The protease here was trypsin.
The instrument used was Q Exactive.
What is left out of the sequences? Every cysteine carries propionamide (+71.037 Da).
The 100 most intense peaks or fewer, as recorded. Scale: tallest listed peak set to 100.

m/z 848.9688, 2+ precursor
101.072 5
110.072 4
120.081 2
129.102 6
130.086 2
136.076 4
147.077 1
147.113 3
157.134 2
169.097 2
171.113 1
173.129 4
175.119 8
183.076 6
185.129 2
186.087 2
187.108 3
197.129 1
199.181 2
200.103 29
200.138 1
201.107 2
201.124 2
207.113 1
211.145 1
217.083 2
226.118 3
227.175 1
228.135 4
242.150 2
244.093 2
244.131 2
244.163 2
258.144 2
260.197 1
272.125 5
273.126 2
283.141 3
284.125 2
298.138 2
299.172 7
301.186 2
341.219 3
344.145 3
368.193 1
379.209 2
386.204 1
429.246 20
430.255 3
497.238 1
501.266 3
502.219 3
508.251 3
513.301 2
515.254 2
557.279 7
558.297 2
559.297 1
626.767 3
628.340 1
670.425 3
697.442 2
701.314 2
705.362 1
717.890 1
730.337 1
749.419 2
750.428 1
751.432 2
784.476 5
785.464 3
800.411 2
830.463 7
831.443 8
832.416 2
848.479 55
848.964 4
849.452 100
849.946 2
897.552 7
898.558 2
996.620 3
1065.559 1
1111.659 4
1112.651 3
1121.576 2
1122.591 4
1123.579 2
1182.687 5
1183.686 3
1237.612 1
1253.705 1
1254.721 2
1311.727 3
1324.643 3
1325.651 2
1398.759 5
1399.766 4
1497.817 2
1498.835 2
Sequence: AQVSEADVINLKPGQK
Chance of being right: 99%
Alternative assignments: none found
PTMs: none; Elemental formula: C73H125N21O25; Calculated monoisotopic mass: 1695.9155 Da; Precursor error: +4.4 ppm; Share of listed intensity explained: 33%; Cleavages seen: 10 of 15; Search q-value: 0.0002; Order taken from the database: A1-Q2, A6-D7, L11-K12, P13-Q15
Interpreted peaks:
ion	m/z
y1	147.113
y4	429.246
y6	670.425
y7	784.476
y8	897.552
y9	996.620
y11	1182.687
y12	1311.727
y13	1398.759
y14	1497.817
y14²⁺	749.419
b2	200.103
b3	299.172
b4	386.204
b7	701.314
y1-H2O	129.102
y1-NH3	130.086
y2-NH3	258.144
b2-NH3	183.076
b4-H2O	368.193
b5-H2O	497.238
p²⁺	848.964
internal VS-H2O	169.097
internal GQ	186.087
internal VS	187.108
internal QV-CO	200.138
internal SE	217.083
internal QV	228.135
internal PGQ	283.141
internal INL	341.219
imm(Q)	101.072
b2 13C	201.107
y8 13C	898.558
y11 13C	1183.686
y13 13C	1399.766